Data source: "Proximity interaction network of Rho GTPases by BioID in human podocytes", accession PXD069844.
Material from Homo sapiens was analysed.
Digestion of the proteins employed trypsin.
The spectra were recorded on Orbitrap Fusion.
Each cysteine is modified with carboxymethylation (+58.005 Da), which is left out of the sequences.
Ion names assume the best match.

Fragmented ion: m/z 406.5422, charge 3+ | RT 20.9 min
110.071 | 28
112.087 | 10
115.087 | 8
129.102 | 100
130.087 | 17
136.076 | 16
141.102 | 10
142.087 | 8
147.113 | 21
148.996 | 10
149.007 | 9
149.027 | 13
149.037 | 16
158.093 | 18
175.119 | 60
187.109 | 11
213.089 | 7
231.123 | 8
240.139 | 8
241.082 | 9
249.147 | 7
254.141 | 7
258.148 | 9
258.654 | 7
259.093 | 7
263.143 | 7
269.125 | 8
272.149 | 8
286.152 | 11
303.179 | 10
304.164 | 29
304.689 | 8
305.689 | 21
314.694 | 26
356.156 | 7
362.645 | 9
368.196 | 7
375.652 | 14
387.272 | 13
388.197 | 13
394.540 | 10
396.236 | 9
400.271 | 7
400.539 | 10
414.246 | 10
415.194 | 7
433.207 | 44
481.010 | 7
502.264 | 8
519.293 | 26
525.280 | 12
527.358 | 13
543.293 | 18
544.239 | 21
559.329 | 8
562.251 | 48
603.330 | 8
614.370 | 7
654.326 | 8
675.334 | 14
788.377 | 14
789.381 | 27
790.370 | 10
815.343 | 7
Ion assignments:
mz,ion
175.119,y1
304.164,y2
433.207,y3
562.251,y4
675.334,y5
286.152,b2
414.246,b3
543.293,b4
272.149,b4^2
158.093,y1-NH3
415.194,y3-H2O
544.239,y4-H2O
269.125,b2-NH3
396.236,b3-H2O
525.280,b4-H2O
263.143,b4-H2O^2
400.539,parent-H2O^3
112.087,imm R-NH3
ID: ERKELEEER, probability 99%
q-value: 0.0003; From protein: Nuclear mitotic apparatus protein 1 (NUMA1, Q14980); Species: Homo sapiens